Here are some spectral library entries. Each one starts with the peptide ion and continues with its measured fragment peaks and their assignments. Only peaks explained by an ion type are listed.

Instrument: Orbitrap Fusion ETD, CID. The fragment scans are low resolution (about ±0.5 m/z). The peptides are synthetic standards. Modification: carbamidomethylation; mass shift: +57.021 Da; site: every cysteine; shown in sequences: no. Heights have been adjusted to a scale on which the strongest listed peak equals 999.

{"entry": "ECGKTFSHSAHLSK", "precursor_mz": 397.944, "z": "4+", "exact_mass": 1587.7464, "mzs": [234.12, 347.15, 372.32, 409.02, 428.10, 433.94, 558.02, 612.91, 642.33], "intensities": [54, 132, 188, 241, 187, 999, 223, 155, 43], "ann": ["y2", "b3 or y3", "y10^3+", "y11-H2O^3+ or b11-H2O^3+", "y12-H2O^3+", "y8^2+", "y10^2+", "b11-H2O^2+ or y11-H2O^2+", "y6"]}
Certainty: very strong, 99%

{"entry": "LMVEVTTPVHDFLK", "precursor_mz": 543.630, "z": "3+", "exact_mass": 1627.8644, "mzs": [217.06, 245.12, 428.26, 478.82, 529.30, 578.80, 634.42, 643.46, 683.91, 692.82, 758.58, 855.40], "intensities": [110, 117, 40, 52, 71, 92, 26, 250, 21, 999, 143, 24], "ann": ["a2", "b2", "y7^2+", "y8^2+", "y9^2+", "y10^2+", "y11-H2O^2+", "y11^2+", "y12-H2O^2+", "y12^2+", "y13^2+ or y6", "y7"]}
Certainty: very strong, 99%

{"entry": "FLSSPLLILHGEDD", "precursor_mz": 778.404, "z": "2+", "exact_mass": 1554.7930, "mzs": [261.06, 572.13, 685.20, 704.91, 711.96, 740.45, 741.32, 758.44, 769.13, 798.32, 853.40, 871.48, 911.40, 1024.53, 1121.54, 1122.53, 1208.52, 1295.61, 1296.56, 1307.71], "intensities": [139, 301, 539, 117, 449, 310, 125, 135, 999, 363, 144, 169, 154, 123, 770, 200, 199, 771, 275, 165], "ann": ["b2", "y5", "y6", "y13^2+", "b13^2+", "b7-H2O", "b7-H2O isotope", "b7", "precursor-H2O^2+", "y7", "b8-H2O", "b8", "y8", "y9", "y10", "y10 isotope", "y11", "y12", "y12 isotope", "b12"]}
Certainty: very strong, 99%

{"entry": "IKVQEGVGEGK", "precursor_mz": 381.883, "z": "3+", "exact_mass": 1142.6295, "mzs": [129.05, 204.16, 235.17, 242.12, 245.12, 273.70, 290.85, 299.67, 313.21, 328.24, 333.26, 390.16, 391.10, 442.88, 451.73, 469.31, 470.85, 489.34, 499.72, 506.94, 515.89, 546.25, 547.23, 598.29, 655.36, 675.30], "intensities": [201, 320, 47, 107, 74, 52, 80, 84, 45, 160, 67, 839, 106, 117, 323, 84, 178, 229, 116, 188, 999, 239, 49, 59, 149, 83], "ann": ["y1-H2O", "y2", "b4^2+", "b2", "y5^2+", "y6^2+", "b5-H2O^2+", "b5^2+", "a3", "b6^2+", "y3", "y4", "y4 isotope", "y9-H2O^2+", "y9^2+", "b4", "b9^2+", "y5", "b10^2+", "y10-H2O^2+", "y10^2+", "y6", "y6 isotope", "b5", "b6", "y7"]}
Certainty: very strong, 99%

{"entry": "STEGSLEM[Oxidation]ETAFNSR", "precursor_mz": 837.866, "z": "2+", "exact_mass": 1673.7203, "mzs": [376.15, 523.22, 594.29, 595.30, 679.32, 686.28, 695.29, 696.31, 704.32, 743.96, 824.35, 828.64, 971.35, 980.33, 1081.39, 1100.40, 1101.38, 1134.42, 1152.38, 1213.50, 1214.50, 1281.43, 1299.44, 1300.51, 1357.61, 1413.49], "intensities": [257, 603, 450, 118, 108, 135, 331, 119, 119, 493, 189, 999, 407, 111, 130, 523, 145, 158, 176, 218, 116, 110, 171, 148, 155, 123], "ann": ["y3", "y4", "y5", "y5 isotope", "y12^2+", "b7-H2O", "y6", "y6 isotope", "b7", "y13^2+", "y7", "precursor-H2O^2+", "y8", "b9", "b10", "y9", "y9 isotope", "b11-H2O", "b11", "y10", "y10 isotope", "b12-H2O", "b12", "y11", "y12", "b13"]}
Certainty: very strong, 99%